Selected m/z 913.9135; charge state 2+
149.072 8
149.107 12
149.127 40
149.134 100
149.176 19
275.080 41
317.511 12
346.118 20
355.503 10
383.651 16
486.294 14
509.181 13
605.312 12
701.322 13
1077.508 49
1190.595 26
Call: C(cam)GGAYQIGTTANEDLEK (prob. 0.90)
Mods: carbamidomethylation on C1 | Elemental formula: C75H119N21O30S | Explained intensity: 37% | Bonds covered: 5 of 16 | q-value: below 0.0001 | Protein match: NBAS subunit of NRZ tethering complex (NBAS, A2RRP1) | Organism: Homo sapiens | Precursor neutral mass: 1825.812 Da | Residues the ladder does not order: C1-G3, G8-K17
Labelled peaks:
ion	m/z
b3	275.080
b4	346.118
b5	509.181
y10	1077.508
y11	1190.595

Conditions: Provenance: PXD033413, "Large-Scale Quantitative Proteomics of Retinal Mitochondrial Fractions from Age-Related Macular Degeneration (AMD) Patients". The sample derives from Homo sapiens. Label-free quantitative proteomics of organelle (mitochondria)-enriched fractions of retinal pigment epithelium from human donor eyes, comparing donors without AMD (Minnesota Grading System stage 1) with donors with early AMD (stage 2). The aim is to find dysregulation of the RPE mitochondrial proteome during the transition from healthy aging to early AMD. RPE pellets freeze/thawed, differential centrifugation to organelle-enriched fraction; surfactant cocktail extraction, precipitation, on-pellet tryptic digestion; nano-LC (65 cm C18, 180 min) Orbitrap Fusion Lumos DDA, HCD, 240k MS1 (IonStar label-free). Recorded for this sample: material: retinal pigment epithelium, organelle-enriched fraction; clinical group: early AMD (Minnesota Grading System stage 2). The proteins were cleaved with trypsin. Mass spectrometer: Orbitrap Fusion Lumos.